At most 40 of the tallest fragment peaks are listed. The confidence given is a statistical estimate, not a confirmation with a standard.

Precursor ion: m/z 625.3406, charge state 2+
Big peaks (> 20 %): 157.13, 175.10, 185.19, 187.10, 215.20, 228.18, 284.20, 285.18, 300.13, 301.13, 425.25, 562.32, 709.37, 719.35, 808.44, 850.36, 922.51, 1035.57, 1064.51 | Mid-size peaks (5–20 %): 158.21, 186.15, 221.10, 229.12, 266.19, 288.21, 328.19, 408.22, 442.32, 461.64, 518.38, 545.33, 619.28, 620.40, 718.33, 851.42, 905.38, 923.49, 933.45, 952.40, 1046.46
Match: DVINVFHHLR - secure, 99%
Modifications: none
Formula: C57H88N18O14
Calculated mass: 1248.6727 Da
Intensity explained: 64%
Backbone bonds with an ion: 8 of 9
Measured neutral mass: 1248.667 Da
Stretches of unproven order: D1-V2
Interpreted peaks:
157.13: y1-H2O
175.10: y1
187.10: a2
215.20: b2
288.21: y2
300.13: a3
328.19: b3
408.22: y3-NH3
425.25: y3
442.32: b4
518.38: y8++
545.33: y4-NH3
562.32: y4
709.37: y5
808.44: y6
905.38: y7-NH3
922.51: y7
923.49: y7 isotope
1035.57: y8

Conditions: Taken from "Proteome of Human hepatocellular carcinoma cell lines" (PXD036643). The sample is from Homo sapiens. Sample conditions: run type: fraction series; strain: HCCLM3; material: cultured cells; health: hepatocellular carcinoma; medium: DMEM with 10% fetal bovine serum; extract: whole-cell lysate tryptic peptides, high-pH reversed-phase fractionated; fraction: 6. Protein cleavage by trypsin. Fragmentation by HCD; spectra measured on Q Exactive HF. Fragment tolerance: 0.5 m/z.